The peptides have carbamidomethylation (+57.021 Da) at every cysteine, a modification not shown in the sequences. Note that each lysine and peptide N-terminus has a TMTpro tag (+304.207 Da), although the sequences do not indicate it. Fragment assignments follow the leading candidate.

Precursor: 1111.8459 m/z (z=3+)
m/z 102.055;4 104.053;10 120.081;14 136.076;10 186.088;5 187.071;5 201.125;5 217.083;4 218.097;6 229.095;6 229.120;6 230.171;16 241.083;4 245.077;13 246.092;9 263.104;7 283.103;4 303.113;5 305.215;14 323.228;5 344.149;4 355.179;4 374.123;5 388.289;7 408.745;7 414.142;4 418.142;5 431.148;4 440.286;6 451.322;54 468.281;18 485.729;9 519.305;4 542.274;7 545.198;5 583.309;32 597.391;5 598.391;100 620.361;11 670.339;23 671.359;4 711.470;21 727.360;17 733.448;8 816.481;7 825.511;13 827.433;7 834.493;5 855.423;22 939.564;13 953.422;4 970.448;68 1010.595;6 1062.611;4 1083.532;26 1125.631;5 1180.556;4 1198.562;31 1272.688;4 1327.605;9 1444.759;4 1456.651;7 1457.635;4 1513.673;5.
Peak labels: 451.322 y1; 598.391 y2; 711.470 y3; 825.511 y4; 939.564 y5; 1010.595 y6; 1125.631 y7; 1272.688 y8; 1444.759 y10; 468.281 b1; 583.309 b2; 670.339 b3; 727.360 b4; 855.423 b5; 970.448 b6; 1083.532 b7; 1198.562 b8; 1327.605 b9; 1456.651 b10; 1513.673 b11; 953.422 b6-17; 1180.556 b8-18; 440.286 a1; 186.088 internal GQ; 187.071 internal EG; 201.125 internal DL-28; 217.083 internal DE-28; 218.097 internal MN-28; 229.095 internal NN; 229.120 internal DL; 245.077 internal DE; 246.092 internal MN; 263.104 internal DF; 303.113 internal GMN; 344.149 internal DLD; 374.123 internal DEE; 418.142 internal NMGD; 102.055 imm E; 104.053 imm M; 120.081 imm F; 136.076 imm Y; 305.215 tag ion
Top candidate: YDSGQDLDEEGMNMGDFDANNIFK
ID confidence: 99%
Molecular formula: C130[13C]14H215N31[15N]4O51S2
Monoisotopic mass: 3332.5099 Da
Precursor error: +1.8 ppm
Intensity explained: 82%
Cleavages seen: 20 of 23
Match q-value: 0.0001
Taxon: Mus musculus
Observed mass: 3332.516 Da

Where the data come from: Source organism: Mus musculus. Conditions of this sample: material: medial prefrontal cortex. Protease used: trypsin. Spectra were acquired on Orbitrap Fusion Lumos.